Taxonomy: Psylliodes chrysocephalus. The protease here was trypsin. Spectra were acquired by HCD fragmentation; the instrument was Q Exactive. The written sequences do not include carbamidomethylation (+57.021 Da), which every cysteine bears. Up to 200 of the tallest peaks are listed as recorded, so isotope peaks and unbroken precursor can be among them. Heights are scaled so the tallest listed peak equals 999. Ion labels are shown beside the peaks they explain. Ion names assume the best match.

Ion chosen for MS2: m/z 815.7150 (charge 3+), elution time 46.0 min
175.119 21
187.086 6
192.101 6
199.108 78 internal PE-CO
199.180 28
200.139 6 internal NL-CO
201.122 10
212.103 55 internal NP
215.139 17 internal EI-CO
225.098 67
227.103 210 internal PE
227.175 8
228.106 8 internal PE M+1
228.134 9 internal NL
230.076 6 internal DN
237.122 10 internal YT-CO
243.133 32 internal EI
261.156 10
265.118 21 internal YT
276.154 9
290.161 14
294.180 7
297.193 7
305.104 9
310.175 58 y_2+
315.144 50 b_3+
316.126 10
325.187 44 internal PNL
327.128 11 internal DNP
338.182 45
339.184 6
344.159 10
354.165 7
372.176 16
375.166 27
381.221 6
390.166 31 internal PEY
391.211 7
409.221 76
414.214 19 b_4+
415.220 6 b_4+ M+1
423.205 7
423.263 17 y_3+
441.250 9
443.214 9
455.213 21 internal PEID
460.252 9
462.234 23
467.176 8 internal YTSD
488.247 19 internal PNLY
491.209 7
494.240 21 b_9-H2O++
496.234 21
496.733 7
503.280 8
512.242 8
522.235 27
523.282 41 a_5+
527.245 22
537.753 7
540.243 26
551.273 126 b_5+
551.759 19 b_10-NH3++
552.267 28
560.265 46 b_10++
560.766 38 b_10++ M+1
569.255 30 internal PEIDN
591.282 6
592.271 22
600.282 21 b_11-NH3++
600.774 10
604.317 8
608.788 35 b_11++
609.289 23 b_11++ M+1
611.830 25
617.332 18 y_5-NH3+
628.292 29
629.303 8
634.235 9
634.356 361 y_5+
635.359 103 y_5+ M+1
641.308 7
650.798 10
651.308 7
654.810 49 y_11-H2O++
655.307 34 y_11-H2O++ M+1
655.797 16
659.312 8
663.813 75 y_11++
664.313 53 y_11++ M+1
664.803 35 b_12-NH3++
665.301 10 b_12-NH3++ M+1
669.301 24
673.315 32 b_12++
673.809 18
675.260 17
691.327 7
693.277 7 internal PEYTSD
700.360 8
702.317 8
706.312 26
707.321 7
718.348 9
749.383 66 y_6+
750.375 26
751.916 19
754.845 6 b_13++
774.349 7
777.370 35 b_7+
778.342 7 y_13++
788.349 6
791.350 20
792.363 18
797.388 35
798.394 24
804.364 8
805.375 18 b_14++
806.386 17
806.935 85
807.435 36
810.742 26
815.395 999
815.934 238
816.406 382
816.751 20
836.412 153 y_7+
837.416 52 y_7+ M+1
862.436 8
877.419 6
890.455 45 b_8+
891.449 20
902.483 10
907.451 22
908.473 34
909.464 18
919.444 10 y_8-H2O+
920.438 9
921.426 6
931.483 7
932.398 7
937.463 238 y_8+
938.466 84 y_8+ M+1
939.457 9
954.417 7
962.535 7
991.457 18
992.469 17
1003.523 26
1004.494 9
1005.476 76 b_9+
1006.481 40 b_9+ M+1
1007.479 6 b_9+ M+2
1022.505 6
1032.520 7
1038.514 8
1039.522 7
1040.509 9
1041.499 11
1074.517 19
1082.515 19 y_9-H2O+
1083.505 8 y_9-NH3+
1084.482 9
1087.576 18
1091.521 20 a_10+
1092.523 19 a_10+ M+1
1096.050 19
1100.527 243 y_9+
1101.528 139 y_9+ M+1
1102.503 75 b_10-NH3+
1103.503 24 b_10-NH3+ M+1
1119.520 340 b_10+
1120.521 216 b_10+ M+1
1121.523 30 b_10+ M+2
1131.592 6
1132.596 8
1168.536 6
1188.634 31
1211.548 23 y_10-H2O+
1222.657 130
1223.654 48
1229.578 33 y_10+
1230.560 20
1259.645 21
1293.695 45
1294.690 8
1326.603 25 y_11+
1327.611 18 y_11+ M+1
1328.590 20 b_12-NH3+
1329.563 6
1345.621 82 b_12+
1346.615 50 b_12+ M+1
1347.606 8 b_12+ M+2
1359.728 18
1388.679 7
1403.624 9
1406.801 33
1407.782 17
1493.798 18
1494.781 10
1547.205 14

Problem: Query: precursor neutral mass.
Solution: 2444.123 Da, where the mass equals 3 times (m/z − 1.00728).

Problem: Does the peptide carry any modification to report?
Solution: None.

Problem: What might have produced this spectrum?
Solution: GAWVHPEIDNPEYTSDPNLYK
Confidence: 99%
Apparently also in the isolation window: HSLAPYFQLTQAVR (2+), giving y_1+ 175.119, b_2+ 225.098, b_3+ 338.182, b_4+ 409.221, b_7+ 816.406, y_10+ 1222.657, y_11+ 1293.695